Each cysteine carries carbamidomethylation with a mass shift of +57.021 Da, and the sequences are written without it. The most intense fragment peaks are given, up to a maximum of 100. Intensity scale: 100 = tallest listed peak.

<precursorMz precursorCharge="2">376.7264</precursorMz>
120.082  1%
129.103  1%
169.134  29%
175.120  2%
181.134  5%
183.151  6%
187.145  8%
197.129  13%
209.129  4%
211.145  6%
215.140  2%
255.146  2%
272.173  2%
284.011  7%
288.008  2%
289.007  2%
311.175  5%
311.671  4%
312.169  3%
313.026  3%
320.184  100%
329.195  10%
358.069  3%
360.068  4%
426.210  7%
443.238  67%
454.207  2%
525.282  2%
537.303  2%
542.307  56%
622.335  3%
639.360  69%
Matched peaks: 175.12 [y1+ +R]; 272.17 [y2+ +P]; 329.20 [y3+ +G]; 443.24 [y4+ +N]; 542.31 [y5+ +V]; 639.36 [y6+ +P]; 320.18 [y6++]; 211.15 [b2+ +IP]; 255.15 [y2-NH3+]; 312.17 [y3-NH3+]; 426.21 [y4-NH3+]; 525.28 [y5-NH3+]; 622.34 [y6-NH3+]; 311.67 [y6-NH3++]; 183.15 [a2+]; 169.13 [internal PV-CO]; 197.13 [internal PV]; 311.18 [internal PVN]
ID: IPVNGPR
Reliability: 99%
Formula: C33H57N11O9 | Monoisotopic mass: 751.4341 Da | Mass error: +5.5 ppm | Bonds covered: 6 of 6 | Species: Homo sapiens | Residues the ladder does not order: none

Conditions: Taxonomy: Homo sapiens. Fragmentation: HCD.